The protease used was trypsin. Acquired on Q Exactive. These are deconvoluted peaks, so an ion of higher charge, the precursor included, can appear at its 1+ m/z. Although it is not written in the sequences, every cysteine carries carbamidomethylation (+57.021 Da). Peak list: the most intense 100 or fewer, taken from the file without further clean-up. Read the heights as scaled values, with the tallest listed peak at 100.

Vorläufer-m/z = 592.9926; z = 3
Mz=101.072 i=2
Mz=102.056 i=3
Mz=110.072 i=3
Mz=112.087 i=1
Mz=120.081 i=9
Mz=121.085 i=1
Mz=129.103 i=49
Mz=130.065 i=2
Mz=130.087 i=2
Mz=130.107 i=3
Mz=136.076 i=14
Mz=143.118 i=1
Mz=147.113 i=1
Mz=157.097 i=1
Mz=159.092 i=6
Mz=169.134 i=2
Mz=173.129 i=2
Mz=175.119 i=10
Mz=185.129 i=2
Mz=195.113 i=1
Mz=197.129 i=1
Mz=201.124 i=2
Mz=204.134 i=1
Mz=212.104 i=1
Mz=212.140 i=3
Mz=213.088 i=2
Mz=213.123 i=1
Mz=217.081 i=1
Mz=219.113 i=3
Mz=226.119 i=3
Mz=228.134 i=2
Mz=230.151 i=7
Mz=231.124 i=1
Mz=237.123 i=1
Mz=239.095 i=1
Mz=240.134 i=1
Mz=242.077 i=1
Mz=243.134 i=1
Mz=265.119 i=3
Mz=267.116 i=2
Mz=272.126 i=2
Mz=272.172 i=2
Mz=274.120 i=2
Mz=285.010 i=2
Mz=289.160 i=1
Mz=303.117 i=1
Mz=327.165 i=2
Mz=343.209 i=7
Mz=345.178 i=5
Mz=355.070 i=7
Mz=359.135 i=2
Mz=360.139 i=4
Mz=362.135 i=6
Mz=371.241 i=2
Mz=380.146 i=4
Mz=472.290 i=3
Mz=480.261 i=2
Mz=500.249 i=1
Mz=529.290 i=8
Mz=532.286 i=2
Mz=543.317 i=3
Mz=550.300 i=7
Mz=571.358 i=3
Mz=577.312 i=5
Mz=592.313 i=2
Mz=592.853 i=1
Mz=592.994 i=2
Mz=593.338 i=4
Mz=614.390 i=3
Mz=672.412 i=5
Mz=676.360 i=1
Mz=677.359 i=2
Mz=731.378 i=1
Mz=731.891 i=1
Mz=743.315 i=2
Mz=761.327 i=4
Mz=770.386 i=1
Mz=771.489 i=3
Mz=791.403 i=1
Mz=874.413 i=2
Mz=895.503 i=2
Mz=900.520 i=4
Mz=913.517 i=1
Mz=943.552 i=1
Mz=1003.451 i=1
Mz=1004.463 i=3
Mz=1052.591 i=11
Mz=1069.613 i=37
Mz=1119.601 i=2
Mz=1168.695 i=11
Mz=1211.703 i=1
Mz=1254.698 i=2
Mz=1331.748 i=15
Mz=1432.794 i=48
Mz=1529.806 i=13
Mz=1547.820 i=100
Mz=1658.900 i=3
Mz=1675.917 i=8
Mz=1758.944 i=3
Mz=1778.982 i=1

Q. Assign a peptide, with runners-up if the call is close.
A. TKDTYVPQALESLRR (secure, 99%)

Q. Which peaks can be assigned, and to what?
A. 101.072: Q immonium; 102.056: E immonium; 112.087: R-NH3 immonium; 136.076: Y immonium; 169.134: int(VP-CO); 173.129: int(SL-CO); 175.119: y1; 185.129: int(AL); 197.129: int(VP); 201.124: int(SL); 212.140: b2-H2O; 213.123: b2-NH3; 217.081: int(DT); 226.119: int(PQ); 230.151: b2; 237.123: int(TY-CO); 243.134: int(LE); 265.119: int(TY); 327.165: b3-H2O; 345.178: b3; 362.135: int(DTY-H2O); 380.146: int(DTY); 592.994: prec+++; 1052.591: y9-NH3; 1069.613: y9; 1331.748: y11; 1432.794: y12; 1529.806: y13-H2O; 1547.820: y13; 1658.900: y14-NH3; 1675.917: y14

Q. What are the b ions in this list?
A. b2 and b3.

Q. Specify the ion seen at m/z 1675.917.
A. That's y14 at m/z 1675.917, in other words the last 14 residues (KDTYVPQALESLRR), charge 1+.